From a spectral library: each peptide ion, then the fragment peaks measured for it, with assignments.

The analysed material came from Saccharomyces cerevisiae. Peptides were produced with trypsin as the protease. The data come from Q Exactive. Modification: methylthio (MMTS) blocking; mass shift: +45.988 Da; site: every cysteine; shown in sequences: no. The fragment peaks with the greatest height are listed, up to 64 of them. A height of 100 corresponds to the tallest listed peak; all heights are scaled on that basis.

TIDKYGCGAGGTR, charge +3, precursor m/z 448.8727
101.071 28 int. GA-28
102.055 8
104.053 10
110.071 28
118.086 8
120.081 11
129.066 12 int. GA
129.102 62
130.086 8
136.075 26 imm Y
142.122 7
143.117 5
147.112 13
152.070 4
156.076 18
158.092 6 y1-17
166.061 4
169.133 5
173.128 18
175.118 17 y1
180.101 4
184.108 4
187.143 100 a2
197.127 5 b2-18
201.123 11
209.091 10
215.138 9 b2
219.133 4
226.118 22
232.139 9
244.129 12 int. DK
247.107 4
266.160 4
270.144 8
274.136 4
284.101 4
284.170 6
285.104 8
285.173 7
301.128 18
302.131 35
320.140 4
333.187 5 y3
345.222 5
362.027 5
373.182 4 y4-17
389.181 6
390.209 33 y4
407.192 8 int. DKY
413.198 4
430.171 4
430.226 4
444.292 6
461.244 7 y5
471.291 4
508.225 5 y10^2
518.267 18 y6
565.738 7 y11^2
633.367 5
667.261 9 y7
696.353 9
724.284 42 y8
792.380 6
887.346 44 y9
Match confidence: very high

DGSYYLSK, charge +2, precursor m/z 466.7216
70.066 43
72.081 24
74.061 7
84.045 21
84.081 43 imm K-17
85.040 6
86.097 100 imm L/I
87.056 6
88.040 29 a1
101.071 13
102.055 20
110.071 33
120.081 45
127.050 10
129.102 49 y1-18
130.086 17 y1-17
136.075 59 imm Y
143.117 11
145.060 24 a2
147.112 41 y1
155.081 7
173.055 20 b2
175.118 16
183.076 7
187.144 11
196.071 7
197.128 29
200.138 6
201.123 8
209.139 8
214.082 6
215.138 32
216.133 13 y2-18
218.149 20
223.107 13
225.123 11
233.164 8
234.144 46 y2
237.134 9
243.134 7
249.159 6
251.102 6
258.145 6
260.087 9 b3
274.187 23
311.133 10
327.133 8
329.182 9
347.227 25 y3
387.197 8
414.163 6 int. SYY
434.737 7
448.196 6
460.275 9
486.265 14
490.286 9
510.290 37 y4
561.322 15
603.370 7
607.314 8
672.350 9
673.353 21 y5
690.364 10
760.390 10 y6
Match confidence: very high

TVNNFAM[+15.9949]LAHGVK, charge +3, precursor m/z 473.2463
100.076 4
101.071 10
102.055 11
110.071 6 imm H
119.049 5
120.081 45 imm F
127.050 7
129.102 31 y1-18
130.086 14 y1-17
136.075 100
141.102 4
143.117 5
145.096 4
147.043 3
147.112 24 y1
155.045 4
157.133 8
159.091 14
171.112 6
172.071 5
173.091 3
173.128 41 a2
175.119 8
180.101 5
181.097 5
183.112 6 b2-18
197.127 4
201.123 9 b2
226.118 4
229.093 6
229.117 5
243.133 3
244.128 4
258.143 3
261.126 3
262.140 6
283.143 33
302.098 6
316.163 3
327.130 4
333.191 22
377.202 4
427.217 4
438.195 4
440.279 35
478.250 9
491.242 6
511.294 4 y5
519.255 14
573.319 4
587.343 4
591.335 8
604.321 4
624.379 5 y6
634.281 30
686.415 10
720.378 6
760.440 3
771.413 4 y7
778.449 4 y8-64
781.347 25
839.395 3
842.450 5 y8
940.435 3
Match confidence: high

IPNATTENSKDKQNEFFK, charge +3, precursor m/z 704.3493
147.113 36 y1
158.965 13
167.081 18
183.149 17 a2
201.123 17
211.144 18 b2
212.103 59
216.099 12
243.134 12
256.093 14
263.102 36
283.140 46 int. PNA
294.181 42 y2
314.209 14
327.130 13
430.165 38
441.249 17 y3
443.259 45
457.212 13
473.207 12
501.200 54
527.249 12
583.318 12
584.323 15
648.316 18
648.411 15
649.315 37
650.319 37
666.655 40 y17^3
670.391 76
683.302 16
684.328 15 y5
686.355 44
692.372 18
747.385 17
748.391 41
749.387 43
796.480 36
797.470 15
798.484 17
807.893 17 y13^2
812.404 17 y6
828.417 37
829.424 47
830.426 72
858.421 16 y14^2
858.911 34
860.472 17
861.469 71
893.930 16 y15^2
894.434 56
895.550 14
930.461 14
931.465 15
940.490 34 y7
950.956 100 y16^2
960.537 18
999.483 59 y17^2
1000.471 17
1045.517 16
1055.521 43 y8
1056.501 13
1062.592 16
1384.703 14 y11
Match confidence: very high

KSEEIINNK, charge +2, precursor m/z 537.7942
84.045 14 imm E-18
84.081 100 imm K-17
86.097 20 imm L/I
101.108 5 a1
102.055 7 imm E
110.072 4
129.102 75 y1-18
130.086 13 y1-17
136.075 5
147.112 21 y1
158.963 8
167.055 6
175.118 5
184.072 5
199.071 4
223.063 4
226.117 4
227.101 5
240.133 4
248.160 19
261.154 7 y2
299.061 38
300.061 23
301.057 6
341.219 5 int. IIN
375.196 5 y3
423.712 7
474.254 38
529.274 7 precursor-17^2
587.303 5 b5
649.355 6
741.399 6
845.418 6
946.471 21 y8
Match confidence: very high

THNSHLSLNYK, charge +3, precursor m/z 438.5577
102.055 31
110.071 55 imm H
120.081 36
129.102 100 y1-18
130.050 20
130.065 14
130.086 41 y1-17
136.075 53 imm Y
141.102 11
142.122 9
147.112 65 y1
173.128 12
175.119 34
183.112 14
187.143 19
189.086 19
191.117 17
195.088 13
199.180 22
200.139 12
201.123 27
202.081 17
211.107 44
215.139 11
217.081 10
228.134 14
229.117 29
234.145 11
238.154 11
239.114 20 b2
254.149 12
275.129 24
275.207 14
278.152 13
289.129 11 b5^2
310.175 14 y2
315.165 16 int. SLN
343.160 10
344.144 18
358.161 9
361.198 10
384.259 17
389.182 10 b7^2
424.218 10 y3
489.255 28
503.316 9
524.232 9
534.248 15
537.301 10 y4
577.244 13 b5
588.325 15
624.334 37 y5
628.329 16
629.315 9
632.363 10
646.338 19
648.353 20
649.314 28
657.276 14
661.385 21
675.355 30
727.393 9
737.419 12 y6
762.402 15
Match confidence: very high